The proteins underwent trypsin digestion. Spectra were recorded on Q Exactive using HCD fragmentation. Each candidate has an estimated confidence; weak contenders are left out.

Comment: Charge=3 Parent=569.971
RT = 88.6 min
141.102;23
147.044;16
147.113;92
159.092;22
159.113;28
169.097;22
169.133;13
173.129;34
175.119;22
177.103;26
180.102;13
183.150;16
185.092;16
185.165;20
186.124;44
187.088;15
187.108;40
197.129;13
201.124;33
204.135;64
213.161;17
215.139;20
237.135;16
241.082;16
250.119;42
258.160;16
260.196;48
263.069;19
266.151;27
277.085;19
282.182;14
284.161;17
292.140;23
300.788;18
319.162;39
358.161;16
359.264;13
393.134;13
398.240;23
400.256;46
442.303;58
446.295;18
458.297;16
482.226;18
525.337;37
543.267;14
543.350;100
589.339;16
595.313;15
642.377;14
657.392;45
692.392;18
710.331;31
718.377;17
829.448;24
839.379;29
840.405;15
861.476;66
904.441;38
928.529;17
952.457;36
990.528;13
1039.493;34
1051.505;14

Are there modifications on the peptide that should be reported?
Yes, oxidation on M5.

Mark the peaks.
543.35 (y5); 147.11 (y1); 861.48 (y8); 442.30 (b4); 260.20 (y2); 657.39 (y6); 904.44 (b8); 525.34 (y5-18); 266.15 (int. PSV-18); 215.14 (y4-17^2); 446.30 (y4); 718.38 (b6); 284.16 (int. PSV); 589.34 (b5); 1051.51 (b9); 359.26 (y3); 990.53 (y9)

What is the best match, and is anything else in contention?
KVTLM(ox)EEGFNPSVIK
Assignment confidence: 99%

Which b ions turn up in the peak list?
b4, b5, b6, b8 and b9.